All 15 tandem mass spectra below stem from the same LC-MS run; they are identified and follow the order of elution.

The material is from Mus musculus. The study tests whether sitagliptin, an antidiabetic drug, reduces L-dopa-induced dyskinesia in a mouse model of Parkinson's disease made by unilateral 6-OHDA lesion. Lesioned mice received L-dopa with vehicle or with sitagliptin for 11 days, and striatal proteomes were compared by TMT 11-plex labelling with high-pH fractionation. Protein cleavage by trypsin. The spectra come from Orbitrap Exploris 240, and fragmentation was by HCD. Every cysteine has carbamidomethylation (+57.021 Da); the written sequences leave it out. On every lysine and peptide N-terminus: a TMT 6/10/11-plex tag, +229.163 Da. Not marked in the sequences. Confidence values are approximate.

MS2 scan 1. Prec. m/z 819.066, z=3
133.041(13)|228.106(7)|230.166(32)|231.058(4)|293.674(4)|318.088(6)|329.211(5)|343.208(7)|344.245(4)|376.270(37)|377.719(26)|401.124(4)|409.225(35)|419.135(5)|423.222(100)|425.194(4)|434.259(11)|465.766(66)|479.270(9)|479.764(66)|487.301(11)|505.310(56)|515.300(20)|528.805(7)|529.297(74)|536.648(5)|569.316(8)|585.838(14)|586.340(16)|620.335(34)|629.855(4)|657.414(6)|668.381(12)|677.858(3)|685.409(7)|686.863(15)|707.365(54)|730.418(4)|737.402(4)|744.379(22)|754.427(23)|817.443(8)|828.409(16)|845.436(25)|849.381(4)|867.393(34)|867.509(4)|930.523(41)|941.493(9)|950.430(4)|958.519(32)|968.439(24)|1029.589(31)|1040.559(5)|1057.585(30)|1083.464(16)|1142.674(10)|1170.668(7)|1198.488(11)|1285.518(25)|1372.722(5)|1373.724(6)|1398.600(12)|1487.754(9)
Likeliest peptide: REAVCIVLSDDTCSDEK
Match probability: 99%
Other possibilities: none found
Measured neutral mass: 2454.176 Da
Peak labels:
y(1)	376.270
y(2)	505.310
y(3)	620.335
y(4)	707.365
y(5)	867.393
y(6)	968.439
y(7)	1083.464
y(8)	1198.488
y(9)	1285.518
y(10)	1398.600
b(2)	515.300
b(3)	586.340
b(3) 2+	293.674
b(4)	685.409
b(4) 2+	343.208
b(5)	845.436
b(5) 2+	423.222
b(6)	958.519
b(6) 2+	479.764
b(7)	1057.585
b(7) 2+	529.297
b(8)	1170.668
b(8) 2+	585.838
b(10)	1372.722
b(10) 2+	686.863
b(11)	1487.754
b(11) 2+	744.379
y(2)-H2O	487.301
y(5)-H2O	849.381
y(5)-H2O 2+	425.194
y(6)-H2O	950.430
b(3)-NH3	569.316
b(4)-NH3	668.381
b(5)-NH3	828.409
b(6)-NH3	941.493
b(7)-NH3	1040.559
b(10)-H2O 2+	677.858
a(4)	657.414
a(5)	817.443
a(6)	930.523
a(7)	1029.589
a(8)	1142.674
internal DD	231.058
internal SDD	318.088
internal SDDT	419.135
C(cam) immonium	133.041
cleaved tag	230.166
b(10) M+1	1373.724

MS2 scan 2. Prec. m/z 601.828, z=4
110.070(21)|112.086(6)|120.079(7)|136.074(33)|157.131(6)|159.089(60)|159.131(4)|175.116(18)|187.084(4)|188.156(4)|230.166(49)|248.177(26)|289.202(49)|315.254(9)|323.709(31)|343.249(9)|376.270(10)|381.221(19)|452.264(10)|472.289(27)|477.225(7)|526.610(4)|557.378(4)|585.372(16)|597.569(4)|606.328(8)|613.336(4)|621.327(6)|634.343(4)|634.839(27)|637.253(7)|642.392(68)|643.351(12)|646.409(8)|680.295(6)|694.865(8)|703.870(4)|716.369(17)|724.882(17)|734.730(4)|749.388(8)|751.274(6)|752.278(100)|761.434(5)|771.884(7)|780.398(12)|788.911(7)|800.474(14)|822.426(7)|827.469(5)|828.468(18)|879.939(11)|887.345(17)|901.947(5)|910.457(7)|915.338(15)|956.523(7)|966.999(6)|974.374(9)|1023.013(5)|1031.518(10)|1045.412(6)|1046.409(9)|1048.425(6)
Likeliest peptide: IELGWQYGPVRDDNKR
Match probability: 99%
Other possibilities: none found
Measured neutral mass: 2403.283 Da
Peak labels:
y(1)	175.116
y(3)	646.409
y(3) 2+	323.709
y(4)	761.434
y(4) 2+	381.221
y(9) 2+	643.351
y(10) 2+	724.882
y(11) 2+	788.911
y(13) 2+	910.457
y(14) 2+	966.999
y(15) 2+	1031.518
b(1)	343.249
b(2)	472.289
b(3)	585.372
b(4)	642.392
b(5)	828.468
b(6)	956.523
b(12) 2+	822.426
b(13) 2+	879.939
y(8)-NH3 2+	606.328
y(9)-H2O 2+	634.343
y(9)-NH3 2+	634.839
y(10)-NH3 2+	716.369
y(11)-NH3 2+	780.398
y(13)-NH3 2+	901.947
y(15)-NH3 2+	1023.013
a(1)	315.254
a(3)	557.378
a(5)	800.474
p-NH3 4+	597.569
R-NH3 immonium	112.086
Y immonium	136.074
W immonium	159.089
cleaved tag	230.166

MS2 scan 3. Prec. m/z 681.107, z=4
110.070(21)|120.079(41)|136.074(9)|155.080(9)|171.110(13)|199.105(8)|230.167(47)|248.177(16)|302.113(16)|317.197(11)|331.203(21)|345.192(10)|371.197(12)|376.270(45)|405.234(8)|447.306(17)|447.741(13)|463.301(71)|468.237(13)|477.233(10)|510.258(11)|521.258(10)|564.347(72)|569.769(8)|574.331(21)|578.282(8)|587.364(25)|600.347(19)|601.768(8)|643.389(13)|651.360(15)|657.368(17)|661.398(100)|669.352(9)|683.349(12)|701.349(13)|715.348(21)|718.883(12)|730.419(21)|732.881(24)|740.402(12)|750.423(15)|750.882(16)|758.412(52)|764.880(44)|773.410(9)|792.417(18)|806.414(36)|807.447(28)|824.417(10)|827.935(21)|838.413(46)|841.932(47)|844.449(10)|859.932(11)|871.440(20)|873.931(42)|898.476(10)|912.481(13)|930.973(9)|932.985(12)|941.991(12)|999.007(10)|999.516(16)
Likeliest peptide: DM(ox)ASFHERPIVFALSNPTSK
Match probability: 90%
Other possibilities: none found
Measured neutral mass: 2720.399 Da
Peak labels:
y(1)	376.270
y(2)	463.301
y(3)	564.347
y(4)	661.398
y(4) 2+	331.203
b(1)	345.192
b(10) 2+	715.348
b(10) 3+	477.233
b(11) 2+	764.880
b(11) 3+	510.258
b(12) 2+	838.413
b(13) 2+	873.931
y(4)-H2O	643.389
y(5)-NH3	758.412
b(8)-NH3 2+	601.768
a(1)	317.197
internal PT-CO	171.110
internal PT	199.105
H immonium	110.070
F immonium	120.079
cleaved tag	230.167
Probable second peptide in the scan: AALDGTPGM(ox)IGYGM(ox)AK, charge 3, m/z 681.68; its peaks: y(2) 447.306, b(4) 600.347, y(4) 651.360, b(5) 657.368, y(6) 871.440, b(8) 912.481

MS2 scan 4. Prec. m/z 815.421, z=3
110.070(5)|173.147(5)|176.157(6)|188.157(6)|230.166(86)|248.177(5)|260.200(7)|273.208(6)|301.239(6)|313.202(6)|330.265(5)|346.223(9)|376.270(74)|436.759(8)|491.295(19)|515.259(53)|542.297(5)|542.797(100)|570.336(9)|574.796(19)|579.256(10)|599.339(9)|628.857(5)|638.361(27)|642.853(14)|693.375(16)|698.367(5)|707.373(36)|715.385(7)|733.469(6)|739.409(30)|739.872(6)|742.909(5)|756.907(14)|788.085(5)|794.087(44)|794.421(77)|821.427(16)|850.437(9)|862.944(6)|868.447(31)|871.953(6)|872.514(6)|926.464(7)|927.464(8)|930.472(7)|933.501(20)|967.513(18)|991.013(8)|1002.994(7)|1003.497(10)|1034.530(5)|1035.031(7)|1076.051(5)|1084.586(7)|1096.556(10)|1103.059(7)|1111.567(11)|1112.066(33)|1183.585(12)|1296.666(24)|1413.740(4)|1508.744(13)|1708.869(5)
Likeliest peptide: M(ox)SDKPDLSEVETFDK
Match probability: 99%
Other possibilities: none found
Measured neutral mass: 2443.241 Da
Peak labels:
y(1)	376.270
y(2)	491.295
y(3)	638.361
y(4)	739.409
y(5)	868.447
y(6)	967.513
y(7)	1096.556
y(8)	1183.585
y(9)	1296.666
y(11)	1508.744
y(12) 2+	933.501
y(13) 2+	991.013
y(14) 2+	1034.530
b(3)	579.256
b(6) 2+	574.796
y(5)-H2O	850.437
b(3)-CH4SO	515.259
b(4)-CH4SO	872.514
b(6)-CH4SO	1084.586
b(9)-CH4SO	1413.740
p-CH4SO 3+	794.087
internal DKP	570.336
cleaved tag	230.166
p-CH4SO 3+ M+1	794.421
y(14) 2+ M+1	1035.031

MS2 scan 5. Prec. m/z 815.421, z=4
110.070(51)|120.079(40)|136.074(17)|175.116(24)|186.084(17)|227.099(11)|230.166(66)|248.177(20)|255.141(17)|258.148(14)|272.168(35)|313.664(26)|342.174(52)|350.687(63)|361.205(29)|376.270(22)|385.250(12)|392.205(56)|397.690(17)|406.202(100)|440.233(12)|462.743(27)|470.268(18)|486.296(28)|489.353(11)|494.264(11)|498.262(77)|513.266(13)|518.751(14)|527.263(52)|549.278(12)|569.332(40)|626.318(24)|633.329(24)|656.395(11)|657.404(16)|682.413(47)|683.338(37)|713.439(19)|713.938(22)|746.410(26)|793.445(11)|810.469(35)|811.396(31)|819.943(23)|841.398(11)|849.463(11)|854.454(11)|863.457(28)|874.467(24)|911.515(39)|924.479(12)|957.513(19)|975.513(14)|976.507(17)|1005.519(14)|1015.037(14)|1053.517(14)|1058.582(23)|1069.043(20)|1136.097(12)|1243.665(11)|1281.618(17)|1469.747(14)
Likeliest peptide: MHQGQLEIDKSPEGQFTQLM(ox)TLPR
Match probability: 99%
Other possibilities: none found
Measured neutral mass: 3257.655 Da
Peak labels:
y(1)	175.116
y(2)	272.168
y(3)	385.250
y(4)	486.296
y(5)	633.329
y(6)	746.410
y(7)	874.467
y(8)	975.513
b(1)	361.205
b(2)	498.262
b(3)	626.318
b(3) 2+	313.664
b(4)	683.338
b(4) 2+	342.174
b(5)	811.396
b(5) 2+	406.202
b(6)	924.479
b(6) 2+	462.743
b(7)	1053.517
b(7) 2+	527.263
b(9)	1281.618
b(10) 2+	819.943
b(11) 2+	863.457
b(13) 2+	976.507
b(15) 2+	1069.043
y(2)-NH3	255.141
y(5)-CH4SO	569.332
y(6)-CH4SO	682.413
y(7)-CH4SO	810.469
y(8)-CH4SO	911.515
y(8)-H2O	957.513
y(9)-CH4SO	1058.582
y(11)-CH4SO	1243.665
y(13)-CH4SO	1469.747
b(5)-NH3 2+	397.690
b(7)-NH3 2+	518.751
b(11)-H2O 2+	854.454
a(2)	470.268
internal QG	186.084
internal PE	227.099
H immonium	110.070
F immonium	120.079
cleaved tag	230.166

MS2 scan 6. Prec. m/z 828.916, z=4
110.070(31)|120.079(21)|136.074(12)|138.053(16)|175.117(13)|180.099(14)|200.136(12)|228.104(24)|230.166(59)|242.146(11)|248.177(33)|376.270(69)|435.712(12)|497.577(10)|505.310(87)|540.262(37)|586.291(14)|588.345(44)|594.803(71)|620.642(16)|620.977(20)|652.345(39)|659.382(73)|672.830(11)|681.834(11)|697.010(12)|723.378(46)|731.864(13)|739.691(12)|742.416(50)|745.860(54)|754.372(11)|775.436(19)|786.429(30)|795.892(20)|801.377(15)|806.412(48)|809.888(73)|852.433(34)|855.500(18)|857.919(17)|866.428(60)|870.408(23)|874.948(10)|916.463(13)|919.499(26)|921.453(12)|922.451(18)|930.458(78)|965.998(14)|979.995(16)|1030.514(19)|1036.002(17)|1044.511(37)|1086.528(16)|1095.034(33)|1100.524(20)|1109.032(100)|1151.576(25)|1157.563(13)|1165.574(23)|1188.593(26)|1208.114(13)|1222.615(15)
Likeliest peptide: RREDSLSDSSQQLQVEELLM(ox)AM(ox)EK
Match probability: 99%
Other possibilities: none found
Measured neutral mass: 3311.635 Da
Peak labels:
y(1)	376.270
y(2)	505.310
y(3)	652.345
y(4)	723.378
y(5)	870.408
y(5) 2+	435.712
b(4)	786.429
b(8)	1188.593
b(8) 2+	594.803
b(10) 2+	681.834
b(11) 2+	745.860
b(11) 3+	497.577
b(12) 2+	809.888
b(12) 3+	540.262
b(13) 2+	866.428
b(14) 2+	930.458
b(14) 3+	620.642
b(15) 2+	979.995
b(16) 2+	1044.511
b(17) 2+	1109.032
b(17) 3+	739.691
b(18) 2+	1165.574
y(3)-CH4SO	588.345
y(4)-CH4SO	659.382
y(5)-CH4SO	806.412
y(6)-CH4SO	919.499
b(8)-NH3 2+	586.291
b(10)-H2O 2+	672.830
b(12)-NH3 2+	801.377
b(13)-NH3 2+	857.919
b(14)-H2O 2+	921.453
b(16)-NH3 2+	1036.002
b(17)-NH3 2+	1100.524
internal QL	242.146
cleaved tag	230.166
b(14) 3+ M+1	620.977

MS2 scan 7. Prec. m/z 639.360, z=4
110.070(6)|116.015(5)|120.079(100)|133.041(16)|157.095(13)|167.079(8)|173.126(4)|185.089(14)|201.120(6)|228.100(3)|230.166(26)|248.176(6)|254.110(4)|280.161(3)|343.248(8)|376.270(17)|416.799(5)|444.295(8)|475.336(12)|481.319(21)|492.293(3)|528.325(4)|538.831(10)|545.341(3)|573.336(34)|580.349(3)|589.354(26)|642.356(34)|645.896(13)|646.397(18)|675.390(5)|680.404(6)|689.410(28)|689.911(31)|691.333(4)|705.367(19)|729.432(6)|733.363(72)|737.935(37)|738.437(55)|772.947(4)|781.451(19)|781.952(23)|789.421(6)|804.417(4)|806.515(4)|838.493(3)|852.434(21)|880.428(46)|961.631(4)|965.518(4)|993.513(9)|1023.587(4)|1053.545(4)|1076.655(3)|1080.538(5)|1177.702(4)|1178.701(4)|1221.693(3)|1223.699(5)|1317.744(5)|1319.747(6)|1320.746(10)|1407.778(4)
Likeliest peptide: LTECFLSPSLTDEKVK
Match probability: 99%
Other possibilities: none found
Measured neutral mass: 2553.411 Da
Peak labels:
y(1)	376.270
y(2)	475.336
y(3) 2+	416.799
y(4)	961.631
y(4) 2+	481.319
y(5)	1076.655
y(5) 2+	538.831
y(6)	1177.702
y(6) 2+	589.354
y(7) 2+	645.896
y(8) 2+	689.410
y(9) 2+	737.935
y(9) 3+	492.293
y(10) 2+	781.451
b(1)	343.248
b(2)	444.295
b(3)	573.336
b(4)	733.363
b(5)	880.428
b(6)	993.513
b(7)	1080.538
y(6)-H2O 2+	580.349
y(8)-H2O 2+	680.404
a(3)	545.341
a(4)	705.367
a(5)	852.434
a(6)	965.518
internal SP-CO	157.095
internal SP-H2O	167.079
internal LS-CO	173.126
internal SP	185.089
internal LS	201.120
F immonium	120.079
C(cam) immonium	133.041
cleaved tag	230.166
y(7) 2+ M+1	646.397
y(8) 2+ M+1	689.911
y(9) 2+ M+1	738.437
y(10) 2+ M+1	781.952
y(6) M+1	1178.701

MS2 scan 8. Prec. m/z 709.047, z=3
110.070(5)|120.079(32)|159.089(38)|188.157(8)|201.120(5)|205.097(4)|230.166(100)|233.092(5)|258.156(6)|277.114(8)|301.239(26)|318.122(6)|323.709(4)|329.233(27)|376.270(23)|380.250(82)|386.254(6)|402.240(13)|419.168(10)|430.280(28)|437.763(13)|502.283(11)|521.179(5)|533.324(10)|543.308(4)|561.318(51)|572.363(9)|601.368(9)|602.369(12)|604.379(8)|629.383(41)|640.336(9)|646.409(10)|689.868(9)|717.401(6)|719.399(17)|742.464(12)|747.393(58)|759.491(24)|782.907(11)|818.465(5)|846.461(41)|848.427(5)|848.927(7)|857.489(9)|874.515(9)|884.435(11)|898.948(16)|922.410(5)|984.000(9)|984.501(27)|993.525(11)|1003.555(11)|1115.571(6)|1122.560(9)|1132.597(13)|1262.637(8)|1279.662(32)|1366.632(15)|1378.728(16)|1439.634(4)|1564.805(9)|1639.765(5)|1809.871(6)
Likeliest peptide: VTMWVFEEDIGGRK
Match probability: 99%
Other possibilities: none found
Measured neutral mass: 2124.119 Da
Peak labels:
y(1)	376.270
y(4)	646.409
y(4) 2+	323.709
y(5)	759.491
y(5) 2+	380.250
y(6)	874.515
y(6) 2+	437.763
y(7)	1003.555
y(7) 2+	502.283
y(8)	1132.597
y(9)	1279.662
y(9) 2+	640.336
y(10)	1378.728
y(10) 2+	689.868
y(11)	1564.805
y(11) 2+	782.907
y(12) 2+	848.427
y(13) 2+	898.948
b(1)	329.233
b(2)	430.280
b(3)	561.318
b(4)	747.393
b(5)	846.461
b(6)	993.525
b(7)	1122.560
b(9)	1366.632
y(3)-NH3	572.363
y(4)-NH3	629.383
y(5)-NH3	742.464
y(6)-NH3	857.489
y(8)-NH3	1115.571
y(9)-NH3	1262.637
b(3)-H2O	543.308
a(1)	301.239
a(3)	533.324
a(4)	719.399
a(5)	818.465
internal TM-CO	205.097
internal TM	233.092
internal FE	277.114
internal MW	318.122
internal TMW	419.168
internal FEED	521.179
F immonium	120.079
W immonium	159.089
cleaved tag	230.166
y(12) 2+ M+1	848.927

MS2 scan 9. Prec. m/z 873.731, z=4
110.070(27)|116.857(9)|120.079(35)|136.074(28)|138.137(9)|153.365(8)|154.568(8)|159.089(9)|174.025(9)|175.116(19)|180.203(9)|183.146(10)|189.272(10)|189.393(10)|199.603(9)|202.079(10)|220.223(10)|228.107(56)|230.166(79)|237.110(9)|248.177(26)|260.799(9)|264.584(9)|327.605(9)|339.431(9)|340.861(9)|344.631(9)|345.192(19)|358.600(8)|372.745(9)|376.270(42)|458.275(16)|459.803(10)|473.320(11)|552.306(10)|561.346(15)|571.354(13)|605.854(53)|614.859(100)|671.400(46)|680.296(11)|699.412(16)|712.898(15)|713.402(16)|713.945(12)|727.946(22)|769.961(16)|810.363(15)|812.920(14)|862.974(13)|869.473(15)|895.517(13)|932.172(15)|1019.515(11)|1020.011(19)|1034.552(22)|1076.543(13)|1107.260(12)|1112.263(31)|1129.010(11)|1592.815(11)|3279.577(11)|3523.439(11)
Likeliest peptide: DLIQGKDLLTAYYDVDYEKNAK
Match probability: 99%
Other possibilities: none found
Measured neutral mass: 3490.895 Da
Peak labels:
y(1)	376.270
y(3)	561.346
y(4) 2+	459.803
y(6) 2+	605.854
y(8) 2+	712.898
y(13) 2+	1019.515
b(1)	345.192
b(2)	458.275
b(3)	571.354
b(4)	699.412
b(7) 2+	614.859
b(8) 2+	671.400
b(9) 2+	727.946
b(12) 2+	895.517
b(14) 2+	1034.552
p-NH3 4+	869.473
Y immonium	136.074
cleaved tag	230.166
y(8) 2+ M+1	713.402
y(13) 2+ M+1	1020.011

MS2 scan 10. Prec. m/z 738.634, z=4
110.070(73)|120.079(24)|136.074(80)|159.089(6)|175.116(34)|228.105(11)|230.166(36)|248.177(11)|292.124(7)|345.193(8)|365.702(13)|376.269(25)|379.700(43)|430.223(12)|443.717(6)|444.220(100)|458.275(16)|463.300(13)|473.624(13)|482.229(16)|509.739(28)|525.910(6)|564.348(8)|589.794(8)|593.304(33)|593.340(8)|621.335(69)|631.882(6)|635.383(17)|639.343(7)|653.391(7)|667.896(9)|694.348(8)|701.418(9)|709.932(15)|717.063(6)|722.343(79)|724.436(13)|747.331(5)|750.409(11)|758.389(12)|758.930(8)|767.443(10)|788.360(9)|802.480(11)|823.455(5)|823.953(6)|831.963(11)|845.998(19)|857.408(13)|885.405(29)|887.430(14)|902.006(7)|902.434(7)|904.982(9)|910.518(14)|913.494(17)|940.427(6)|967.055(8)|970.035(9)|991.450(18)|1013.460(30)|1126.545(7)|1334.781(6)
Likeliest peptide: FTDEYQLYEDIGKGAFSVVRR
Match probability: 99%
Other possibilities: none found
Measured neutral mass: 2950.507 Da
Peak labels:
y(1)	175.116
y(10) 2+	653.391
y(11) 2+	709.932
y(11) 3+	473.624
y(12) 2+	767.443
y(13) 2+	831.963
y(14) 2+	913.494
y(15) 2+	970.035
b(3)	593.304
b(4)	722.343
b(5)	885.405
b(6)	1013.460
b(7)	1126.545
y(11)-NH3 2+	701.418
y(12)-NH3 2+	758.930
y(13)-NH3 2+	823.455
y(14)-NH3 2+	904.982
a(4)	694.348
a(5)	857.408
F immonium	120.079
Y immonium	136.074
cleaved tag	230.166
y(13)-NH3 2+ M+1	823.953

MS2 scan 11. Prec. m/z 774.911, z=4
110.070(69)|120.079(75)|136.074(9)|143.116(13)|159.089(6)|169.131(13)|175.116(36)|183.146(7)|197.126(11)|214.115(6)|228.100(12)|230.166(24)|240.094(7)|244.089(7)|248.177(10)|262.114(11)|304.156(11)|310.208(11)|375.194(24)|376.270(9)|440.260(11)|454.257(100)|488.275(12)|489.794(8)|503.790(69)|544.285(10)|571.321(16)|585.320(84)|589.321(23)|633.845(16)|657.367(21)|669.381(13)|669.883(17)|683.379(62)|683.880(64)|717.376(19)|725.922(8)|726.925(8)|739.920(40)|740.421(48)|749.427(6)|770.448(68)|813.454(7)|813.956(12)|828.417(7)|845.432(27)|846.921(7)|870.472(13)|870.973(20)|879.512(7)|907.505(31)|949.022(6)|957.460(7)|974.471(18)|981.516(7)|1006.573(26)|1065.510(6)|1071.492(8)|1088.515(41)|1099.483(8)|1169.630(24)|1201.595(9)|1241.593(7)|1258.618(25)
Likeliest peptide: EGQLLHVYPVLFNVGINEQQTLAER
Match probability: 99%
Other possibilities: none found
Measured neutral mass: 3095.615 Da
Peak labels:
y(1)	175.116
y(2)	304.156
y(3)	375.194
y(4)	488.275
y(5)	589.321
y(6)	717.376
y(7)	845.432
y(8)	974.471
y(9)	1088.515
y(10)	1201.595
y(11)	1258.618
b(3)	544.285
b(4)	657.367
b(5)	770.448
b(6)	907.505
b(6) 2+	454.257
b(7)	1006.573
b(7) 2+	503.790
b(8)	1169.630
b(8) 2+	585.320
b(9) 2+	633.845
b(10) 2+	683.379
b(11) 2+	739.920
b(12) 2+	813.454
b(13) 2+	870.472
y(9)-NH3	1071.492
y(11)-NH3	1241.593
a(6)	879.512
internal PV-CO	169.131
internal PV	197.126
internal NV	214.115
internal NE	244.089
internal FN	262.114
internal PVL	310.208
H immonium	110.070
F immonium	120.079
Y immonium	136.074
cleaved tag	230.166
b(10) 2+ M+1	683.880
b(11) 2+ M+1	740.421
b(12) 2+ M+1	813.956
b(13) 2+ M+1	870.973

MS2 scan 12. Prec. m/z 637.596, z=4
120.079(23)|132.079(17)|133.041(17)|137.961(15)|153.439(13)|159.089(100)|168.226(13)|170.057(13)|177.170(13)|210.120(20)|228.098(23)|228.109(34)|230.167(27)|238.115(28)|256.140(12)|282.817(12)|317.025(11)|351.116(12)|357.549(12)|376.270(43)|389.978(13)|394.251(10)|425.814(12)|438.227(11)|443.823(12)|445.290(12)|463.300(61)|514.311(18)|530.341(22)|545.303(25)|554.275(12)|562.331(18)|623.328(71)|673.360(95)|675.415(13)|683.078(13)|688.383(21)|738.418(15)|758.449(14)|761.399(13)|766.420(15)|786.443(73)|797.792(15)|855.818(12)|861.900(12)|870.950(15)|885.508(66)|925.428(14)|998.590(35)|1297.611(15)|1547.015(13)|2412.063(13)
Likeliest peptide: VSEQIVIGTPGTVLDWCSK
Match probability: 90%
Other possibilities: none found
Measured neutral mass: 2546.355 Da
Peak labels:
y(1)	376.270
y(2)	463.300
y(3)	623.328
b(3)	545.303
b(4)	673.360
b(5)	786.443
b(6)	885.508
b(7)	998.590
y(2)-H2O	445.290
a(5)	758.449
C(cam) immonium	133.041
W immonium	159.089
cleaved tag	230.167

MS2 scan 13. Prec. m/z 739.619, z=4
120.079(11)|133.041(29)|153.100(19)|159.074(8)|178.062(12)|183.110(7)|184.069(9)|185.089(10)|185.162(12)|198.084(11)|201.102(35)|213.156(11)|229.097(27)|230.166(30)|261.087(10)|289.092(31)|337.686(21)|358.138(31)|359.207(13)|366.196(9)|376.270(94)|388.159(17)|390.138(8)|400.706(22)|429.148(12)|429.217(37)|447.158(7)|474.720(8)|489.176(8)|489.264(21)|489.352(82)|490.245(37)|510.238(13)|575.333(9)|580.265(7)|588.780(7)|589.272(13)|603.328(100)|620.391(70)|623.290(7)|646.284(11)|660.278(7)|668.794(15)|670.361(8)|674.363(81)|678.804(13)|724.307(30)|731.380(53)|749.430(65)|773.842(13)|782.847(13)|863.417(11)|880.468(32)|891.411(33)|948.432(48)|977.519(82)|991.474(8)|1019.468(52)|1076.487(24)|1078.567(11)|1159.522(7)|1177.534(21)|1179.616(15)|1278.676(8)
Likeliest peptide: EMLAGCGAGTCQVIVTTPMEMLK
Match probability: 99%
Other possibilities: none found
Measured neutral mass: 2954.447 Da
Peak labels:
y(1)	376.270
y(2)	489.352
y(3)	620.391
y(4)	749.430
y(5)	880.468
y(6)	977.519
y(6) 2+	489.264
y(7)	1078.567
y(8)	1179.616
y(9)	1278.676
b(1)	359.207
b(2)	490.245
b(3)	603.328
b(4)	674.363
b(5)	731.380
b(6)	891.411
b(7)	948.432
b(8)	1019.468
b(9)	1076.487
b(10)	1177.534
b(10)-H2O	1159.522
a(3)	575.333
a(6)	863.417
a(8)	991.474
internal GT	159.074
internal VI-CO	185.162
internal PM-CO	201.102
internal VI	213.156
internal PM	229.097
internal ME	261.087
internal CQ	289.092
internal PME	358.138
internal CQV	388.159
internal TCQ	390.138
internal GTCQ	447.158
internal PMEM	489.176
C(cam) immonium	133.041
cleaved tag	230.166

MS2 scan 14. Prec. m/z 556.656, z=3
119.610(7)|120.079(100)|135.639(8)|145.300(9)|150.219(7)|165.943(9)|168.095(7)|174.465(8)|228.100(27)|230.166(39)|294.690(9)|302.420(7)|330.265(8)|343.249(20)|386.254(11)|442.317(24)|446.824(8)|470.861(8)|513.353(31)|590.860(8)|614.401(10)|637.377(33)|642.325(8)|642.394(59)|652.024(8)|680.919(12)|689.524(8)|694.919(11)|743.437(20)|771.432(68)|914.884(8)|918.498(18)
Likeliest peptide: IVAEEFLKNF
Match probability: 99%
Other possibilities: none found
Measured neutral mass: 1666.946 Da
Peak labels:
y(3)	637.377
b(1)	343.249
b(2)	442.317
b(3)	513.353
b(4)	642.394
b(5)	771.432
b(6)	918.498
b(8) 2+	694.919
a(4)	614.401
a(5)	743.437
F immonium	120.079
cleaved tag	230.166

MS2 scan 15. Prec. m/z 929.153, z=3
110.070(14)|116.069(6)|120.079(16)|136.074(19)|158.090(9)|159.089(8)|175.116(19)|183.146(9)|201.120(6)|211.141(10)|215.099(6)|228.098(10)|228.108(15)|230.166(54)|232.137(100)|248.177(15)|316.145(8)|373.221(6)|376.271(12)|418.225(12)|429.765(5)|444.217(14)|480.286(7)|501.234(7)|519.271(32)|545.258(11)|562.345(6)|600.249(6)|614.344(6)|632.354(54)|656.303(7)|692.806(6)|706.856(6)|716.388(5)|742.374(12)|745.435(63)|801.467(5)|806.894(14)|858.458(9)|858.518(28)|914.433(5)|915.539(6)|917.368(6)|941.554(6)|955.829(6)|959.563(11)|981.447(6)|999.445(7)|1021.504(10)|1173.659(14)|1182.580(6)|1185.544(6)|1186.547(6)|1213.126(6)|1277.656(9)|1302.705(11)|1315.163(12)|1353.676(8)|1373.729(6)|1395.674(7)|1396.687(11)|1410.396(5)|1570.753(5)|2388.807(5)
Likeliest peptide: MGTLLLTVDEAPLSVEWRTPDGR
Match probability: 99%
Other possibilities: none found
Measured neutral mass: 2784.437 Da
Peak labels:
y(1)	175.116
y(2)	232.137
y(4)	444.217
y(5)	545.258
y(12) 2+	706.856
y(13) 2+	742.374
y(14) 2+	806.894
y(22) 2+	1213.126
b(2)	418.225
b(3)	519.271
b(4)	632.354
b(5)	745.435
b(6)	858.518
b(7)	959.563
b(9)	1173.659
b(10)	1302.705
b(11)	1373.729
b(21) 2+	1277.656
y(1)-NH3	158.090
y(8)-NH3	999.445
y(10)-NH3	1185.544
y(12)-NH3	1395.674
b(4)-H2O	614.344
b(7)-H2O	941.554
internal PL-CO	183.146
internal TV	201.120
internal PL	211.141
internal VD	215.099
internal TVD	316.145
W immonium	159.089
cleaved tag	230.166
y(10)-NH3 M+1	1186.547
y(12)-NH3 M+1	1396.687